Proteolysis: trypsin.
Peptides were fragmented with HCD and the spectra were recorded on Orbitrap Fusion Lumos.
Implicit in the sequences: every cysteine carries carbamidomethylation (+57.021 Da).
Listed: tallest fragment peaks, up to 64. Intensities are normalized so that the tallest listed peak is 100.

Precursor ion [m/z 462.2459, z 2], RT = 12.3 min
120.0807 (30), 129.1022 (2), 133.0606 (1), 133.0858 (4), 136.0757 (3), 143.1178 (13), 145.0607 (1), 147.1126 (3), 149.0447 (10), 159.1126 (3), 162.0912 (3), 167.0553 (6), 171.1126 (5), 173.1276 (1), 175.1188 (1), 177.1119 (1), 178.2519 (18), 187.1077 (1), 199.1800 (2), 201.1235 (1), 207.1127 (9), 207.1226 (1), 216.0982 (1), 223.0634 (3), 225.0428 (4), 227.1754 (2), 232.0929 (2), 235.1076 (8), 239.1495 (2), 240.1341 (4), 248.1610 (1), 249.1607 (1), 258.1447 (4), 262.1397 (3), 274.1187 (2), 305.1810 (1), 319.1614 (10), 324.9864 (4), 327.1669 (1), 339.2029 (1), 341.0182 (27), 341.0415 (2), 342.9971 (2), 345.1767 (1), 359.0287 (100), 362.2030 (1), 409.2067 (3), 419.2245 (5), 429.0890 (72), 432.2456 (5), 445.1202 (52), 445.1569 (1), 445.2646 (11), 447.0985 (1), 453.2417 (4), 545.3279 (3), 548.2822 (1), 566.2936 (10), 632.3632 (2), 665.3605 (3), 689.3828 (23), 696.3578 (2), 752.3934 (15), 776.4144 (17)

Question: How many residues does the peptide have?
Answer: Peptide length = 9 residues.

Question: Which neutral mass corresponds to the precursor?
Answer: From (m/z − 1.00728) × 2 we get 922.477 Da.

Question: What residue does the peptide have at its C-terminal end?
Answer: Lysine (K)

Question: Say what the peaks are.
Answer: imm F at 120.0807, y1-H2O+ at 129.1022, y1+ at 147.1126, a2+ at 207.1127, int(SGS) at 232.0929, b2+ at 235.1076, int(GSI-H2O) at 240.1341, int(GSI) at 258.1447, y2+ at 262.1397, b3-H2O+ at 274.1187, y3+ at 319.1614, int(SGSI) at 345.1767, y4+ at 432.2456, prec-H2O++ at 453.2417, y5+ at 545.3279, y6+ at 632.3632, y7+ at 689.3828, y8+ at 776.4144

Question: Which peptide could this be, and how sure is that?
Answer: {"FSGSILGN[Deamidated]K": "90%"}